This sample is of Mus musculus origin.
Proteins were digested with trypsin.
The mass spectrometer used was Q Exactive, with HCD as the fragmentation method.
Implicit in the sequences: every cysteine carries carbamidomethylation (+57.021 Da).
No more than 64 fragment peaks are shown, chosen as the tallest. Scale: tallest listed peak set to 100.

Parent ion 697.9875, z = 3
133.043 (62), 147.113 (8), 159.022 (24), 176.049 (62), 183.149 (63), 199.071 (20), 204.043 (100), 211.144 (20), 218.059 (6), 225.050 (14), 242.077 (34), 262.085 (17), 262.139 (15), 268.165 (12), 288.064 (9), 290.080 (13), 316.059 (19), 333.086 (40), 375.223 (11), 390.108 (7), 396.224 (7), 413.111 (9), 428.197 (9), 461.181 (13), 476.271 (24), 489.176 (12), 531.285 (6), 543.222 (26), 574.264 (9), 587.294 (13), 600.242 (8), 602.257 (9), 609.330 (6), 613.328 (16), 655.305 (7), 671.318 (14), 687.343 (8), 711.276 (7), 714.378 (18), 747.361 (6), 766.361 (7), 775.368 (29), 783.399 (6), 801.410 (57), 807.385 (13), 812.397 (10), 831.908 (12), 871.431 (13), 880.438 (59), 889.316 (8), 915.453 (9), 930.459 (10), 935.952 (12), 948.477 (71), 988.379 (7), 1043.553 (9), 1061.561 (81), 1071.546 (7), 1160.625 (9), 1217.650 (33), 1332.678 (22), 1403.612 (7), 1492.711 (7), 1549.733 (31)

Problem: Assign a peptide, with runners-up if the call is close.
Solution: (carb)-CEPIGCDGVLFSTHTLDK [90%]

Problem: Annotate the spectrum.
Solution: 147.11: y1; 262.14: y2; 375.22: y3; 476.27: y4; 613.33: y5; 714.38: y6; 801.41: y7; 948.48: y8; 1061.56: y9; 531.29: y9^2+; 1160.63: y10; 1217.65: y11; 609.33: y11^2+; 1332.68: y12; 1492.71: y13; 1549.73: y14; 775.37: y14^2+; 831.91: y15^2+; 880.44: y16^2+; 587.29: y16^3+; 204.04: b1; 333.09: b2; 543.22: b4; 600.24: b5; 783.40: y7-H2O; 930.46: y8-H2O; 1043.55: y9-H2O; 766.36: y14-H2O^2+; 871.43: y16-H2O^2+; 935.95: y17-H2O^2+; 176.05: a1; 183.15: internal PI-CO; 211.14: internal PI; 218.06: internal GC; 268.17: internal PIG; 390.11: internal GCDG; 428.20: internal PIGC; 133.04: immonium C(cam)